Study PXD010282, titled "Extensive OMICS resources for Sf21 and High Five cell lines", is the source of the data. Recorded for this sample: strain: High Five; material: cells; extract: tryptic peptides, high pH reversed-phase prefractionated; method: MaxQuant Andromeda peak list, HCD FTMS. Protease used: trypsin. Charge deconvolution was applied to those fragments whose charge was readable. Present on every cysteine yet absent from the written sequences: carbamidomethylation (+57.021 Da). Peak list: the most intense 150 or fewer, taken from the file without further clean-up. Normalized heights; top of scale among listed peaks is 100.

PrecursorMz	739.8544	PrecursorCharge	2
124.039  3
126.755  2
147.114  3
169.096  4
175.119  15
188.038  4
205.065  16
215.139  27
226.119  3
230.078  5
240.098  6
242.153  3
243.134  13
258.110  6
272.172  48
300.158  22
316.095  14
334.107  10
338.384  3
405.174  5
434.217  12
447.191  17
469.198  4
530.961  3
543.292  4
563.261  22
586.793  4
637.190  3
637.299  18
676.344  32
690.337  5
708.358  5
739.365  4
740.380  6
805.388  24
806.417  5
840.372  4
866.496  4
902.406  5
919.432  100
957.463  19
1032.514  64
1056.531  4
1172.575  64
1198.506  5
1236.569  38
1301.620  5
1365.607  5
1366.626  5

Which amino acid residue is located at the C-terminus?
R = arginine.

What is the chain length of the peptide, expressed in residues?
The peptide is 12 residues long.

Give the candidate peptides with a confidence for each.
IEGM[Oxidation]INELEQMR
Match probability: 99%

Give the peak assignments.
175.119 y1 | 434.217 y3 | 563.261 y4 | 676.344 y5 | 805.388 y6 | 919.432 y7 | 1032.514 y8 | 1236.569 y10 | 1365.607 y11 | 243.134 b2 | 300.158 b3 | 447.191 b4 | 902.406 y7-NH3 | 1172.575 y10-CH4SO | 1301.620 y11-CH4SO | 739.365 b7-CH4SO | 215.139 a2 | 205.065 internal GM[Oxidation] | 240.098 internal EQ-H2O | 258.110 internal EQ | 316.095 internal EGM[Oxidation]-H2O | 334.107 internal EGM[Oxidation]